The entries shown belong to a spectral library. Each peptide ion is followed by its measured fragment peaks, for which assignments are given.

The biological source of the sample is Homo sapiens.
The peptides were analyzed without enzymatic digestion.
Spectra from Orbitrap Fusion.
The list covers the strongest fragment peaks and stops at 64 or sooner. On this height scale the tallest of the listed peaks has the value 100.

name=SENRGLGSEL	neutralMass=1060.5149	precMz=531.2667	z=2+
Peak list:
102.06 23 <immonium E>
110.07 3
129.10 38
132.10 34 <y1>
143.12 5 <internal-GL-CO>
145.06 3 <internal-GS>
154.05 3
171.08 4
171.11 4 <internal-GL>
173.44 10
185.09 6
187.14 26
189.09 27 <a2>
197.13 19
199.07 9 <b2-H2O>
216.13 22
217.08 20 <b2>
243.13 48 <y2-H2O>
253.09 3
256.09 9 <internal-GSE-H2O>
274.10 3 <internal-GSE>
275.21 3
313.19 23
315.17 13
347.23 14
382.21 3
400.22 18
434.26 9
442.71 5
451.23 3
487.23 14 <b4>
498.28 5
522.25 4
544.25 17 <b5>
567.30 11
585.31 7
629.34 45 <a6>
657.33 43 <b6>
686.36 26 <a7>
696.35 14 <b7-H2O>
714.35 63 <b7>
731.40 3 <y7>
732.36 3
741.35 3
757.39 5
771.37 5
773.39 43 <a8>
783.38 59 <b8-H2O>
784.37 12
800.41 3
801.39 52 <b8>
827.44 3 <y8-H2O>
845.45 35 <y8>
846.49 4
847.50 17
872.42 4
878.10 3
878.38 3
884.42 3
902.43 84 <a9>
912.42 7 <b9-H2O>
930.43 100 <b9>
961.43 13
974.49 3 <y9>
Confidence in the match: confident, 99%

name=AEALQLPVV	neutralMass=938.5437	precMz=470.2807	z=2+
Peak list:
101.07 16
102.06 15 <immonium E>
118.09 49 <y1>
120.08 4
129.10 8
155.08 13
157.13 18 <internal-AL-CO>
169.13 82 <internal-PV-CO>
173.09 49 <a2>
173.44 9
183.15 7 <internal-LP-CO>
185.13 21 <internal-AL>
197.13 68 <internal-PV>
201.09 92 <b2>
211.14 14 <internal-LP>
214.16 9 <internal-LQ-CO>
217.16 21 <y2>
224.14 5
242.15 42 <internal-LQ>
257.14 13
268.17 10
269.15 5
272.12 100 <b3>
296.16 15 <internal-EAL-H2O>
298.14 7
310.21 12 <internal-LPV>
313.19 59 <internal-ALQ>
314.17 18 <internal-EAL>
314.21 44 <y3>
322.18 4
339.20 10 <internal-QLP>
340.19 23
355.24 6 <internal-LQL>
357.21 27 <a4>
369.18 11
382.17 5
383.16 5
384.23 5
385.21 40 <b4>
397.21 6
400.18 11
402.24 12
424.22 15
425.21 12
426.27 11 <internal-ALQL>
427.29 10 <y4>
442.23 12 <internal-EALQ>
453.27 7
468.25 11
482.26 4
485.27 4 <a5>
495.26 11 <b5-H2O>
496.24 22 <b5-NH3>
498.29 11
513.27 46 <b5>
555.32 9
581.33 24
598.36 13 <a6>
608.34 30 <b6-H2O>
610.32 11
626.35 53 <b6>
659.52 5
878.92 7
879.02 5
Confidence in the match: confident, 99%

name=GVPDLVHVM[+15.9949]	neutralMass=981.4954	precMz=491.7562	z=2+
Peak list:
102.06 6 <y1-CH4SO>
110.07 37 <immonium H>
120.08 7
129.10 100 <a2>
130.09 6
136.08 28
143.12 5
147.11 6
155.08 5
157.10 4 <b2>
166.05 17 <y1>
173.09 15
173.13 4
173.44 83
183.08 7
185.09 20
186.12 6
196.15 17
200.10 4
200.14 5
201.09 14
201.12 10 <y2-CH4SO>
209.14 12
213.09 34
237.14 33
238.12 4
251.15 6
265.12 30 <y2>
281.65 12
302.09 17
316.64 4
319.11 18
326.17 22 <internal-PDL>
336.20 7 <internal-VHV>
338.18 16 <y3-CH4SO>
341.22 7
350.22 12 <internal-LVH>
356.15 4
381.71 6 <y7-CH4SO 2+>
397.25 4
402.18 65 <y3>
413.71 26 <y7 2+>
421.49 5
423.20 4
425.24 13 <internal-VPDL>
440.22 6
449.29 4
465.25 35 <internal-DLVH>
501.25 10 <y4>
534.30 28
536.32 6
539.29 17
562.30 52 <internal-PDLVH>
564.31 25
614.34 35 <y5>
633.37 7
638.36 22
661.37 16 <internal-PDLVHV>
665.37 8 <y6-CH4SO>
729.36 88 <y6>
762.42 8 <y7-CH4SO>
826.42 26 <y7>
879.42 6
879.54 6
Confidence in the match: confident, 99%